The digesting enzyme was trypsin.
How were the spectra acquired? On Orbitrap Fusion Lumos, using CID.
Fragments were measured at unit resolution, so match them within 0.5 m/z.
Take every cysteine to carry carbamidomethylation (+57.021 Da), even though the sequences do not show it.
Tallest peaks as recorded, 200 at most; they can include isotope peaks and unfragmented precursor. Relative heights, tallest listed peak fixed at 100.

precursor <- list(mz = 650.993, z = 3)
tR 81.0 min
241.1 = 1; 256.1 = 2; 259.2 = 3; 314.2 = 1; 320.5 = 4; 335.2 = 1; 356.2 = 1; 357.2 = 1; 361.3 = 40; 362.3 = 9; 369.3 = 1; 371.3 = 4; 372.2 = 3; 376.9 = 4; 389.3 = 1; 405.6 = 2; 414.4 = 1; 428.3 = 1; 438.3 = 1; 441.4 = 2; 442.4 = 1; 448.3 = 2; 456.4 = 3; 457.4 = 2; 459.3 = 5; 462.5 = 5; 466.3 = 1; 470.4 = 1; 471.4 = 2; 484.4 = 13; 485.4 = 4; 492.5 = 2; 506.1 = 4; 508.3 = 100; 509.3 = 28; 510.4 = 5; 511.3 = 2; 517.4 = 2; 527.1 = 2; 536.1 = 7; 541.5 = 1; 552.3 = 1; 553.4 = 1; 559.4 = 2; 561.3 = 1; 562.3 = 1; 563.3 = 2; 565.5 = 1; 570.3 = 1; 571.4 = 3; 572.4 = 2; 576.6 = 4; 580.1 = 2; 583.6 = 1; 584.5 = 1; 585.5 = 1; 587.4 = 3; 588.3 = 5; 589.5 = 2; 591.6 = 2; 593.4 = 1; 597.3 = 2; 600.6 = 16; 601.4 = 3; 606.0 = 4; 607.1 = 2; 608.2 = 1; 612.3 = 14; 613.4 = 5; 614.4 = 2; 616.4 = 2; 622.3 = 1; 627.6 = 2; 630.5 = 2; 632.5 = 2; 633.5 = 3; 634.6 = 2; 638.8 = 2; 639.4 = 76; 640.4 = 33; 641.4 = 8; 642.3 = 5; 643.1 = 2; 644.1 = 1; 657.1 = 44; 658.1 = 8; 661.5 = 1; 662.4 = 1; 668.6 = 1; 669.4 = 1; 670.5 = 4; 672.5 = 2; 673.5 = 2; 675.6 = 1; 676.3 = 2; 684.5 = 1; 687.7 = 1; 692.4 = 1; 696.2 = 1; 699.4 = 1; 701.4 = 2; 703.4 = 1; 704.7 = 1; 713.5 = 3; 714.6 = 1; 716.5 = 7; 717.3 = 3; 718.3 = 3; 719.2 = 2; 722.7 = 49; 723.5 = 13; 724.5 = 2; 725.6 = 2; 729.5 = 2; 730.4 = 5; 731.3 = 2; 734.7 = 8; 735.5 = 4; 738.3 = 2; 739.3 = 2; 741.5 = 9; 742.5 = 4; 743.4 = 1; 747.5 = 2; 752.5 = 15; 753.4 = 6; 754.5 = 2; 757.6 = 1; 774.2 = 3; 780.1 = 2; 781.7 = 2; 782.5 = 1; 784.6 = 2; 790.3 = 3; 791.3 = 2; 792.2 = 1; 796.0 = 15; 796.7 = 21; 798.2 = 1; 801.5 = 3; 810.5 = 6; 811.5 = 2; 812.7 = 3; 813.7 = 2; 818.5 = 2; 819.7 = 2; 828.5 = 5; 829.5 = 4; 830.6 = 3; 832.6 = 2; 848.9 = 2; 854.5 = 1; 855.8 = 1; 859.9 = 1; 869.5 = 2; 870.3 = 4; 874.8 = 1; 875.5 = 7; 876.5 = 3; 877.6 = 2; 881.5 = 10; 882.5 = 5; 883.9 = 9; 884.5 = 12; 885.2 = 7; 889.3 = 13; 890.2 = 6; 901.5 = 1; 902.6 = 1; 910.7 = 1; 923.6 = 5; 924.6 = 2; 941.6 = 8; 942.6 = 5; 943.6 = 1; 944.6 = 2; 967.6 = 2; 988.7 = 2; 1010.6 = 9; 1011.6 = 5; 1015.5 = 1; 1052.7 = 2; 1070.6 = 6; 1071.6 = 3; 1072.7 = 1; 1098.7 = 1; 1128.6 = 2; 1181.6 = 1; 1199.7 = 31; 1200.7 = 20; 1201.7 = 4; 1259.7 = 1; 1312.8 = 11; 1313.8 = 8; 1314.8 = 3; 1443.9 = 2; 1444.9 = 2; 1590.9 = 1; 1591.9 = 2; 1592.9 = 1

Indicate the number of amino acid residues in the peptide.
Residue count: 16.

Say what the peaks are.
361.3 = y2, 362.3 = y2+i, 371.3 = b4, 484.4 = b5, 485.4 = b5+i, 508.3 = y3, 509.3 = y3+i, 600.6 = b11^2, 606.0 = y9^2, 612.3 = b6, 613.4 = b6+i, 639.4 = y4, 640.4 = y4+i, 657.1 = b12^2, 670.5 = y10^2, 722.7 = b13^2, 741.5 = b7, 742.5 = b7+i, 752.5 = y5, 753.4 = y5+i, 796.0 = b14^2, 828.5 = b8, 881.5 = y6, 882.5 = y6+i, 883.9 = y14^2, 889.3 = b15^2, 923.6 = b9-H2O, 924.6 = b9-H2O+i, 941.6 = b9, 942.6 = b9+i, 1010.6 = y7, 1011.6 = y7+i, 1070.6 = b10, 1071.6 = b10+i, 1199.7 = b11, 1200.7 = b11+i, 1312.8 = b12, 1313.8 = b12+i, 1443.9 = b13, 1444.9 = b13+i

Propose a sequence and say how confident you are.
#1 ALADIQESIEELMFWR [very strong]

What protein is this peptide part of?
Oligoribonuclease (orn, U1F9A6), residues 158 to 173 (not unique: other genes encoding it, 2).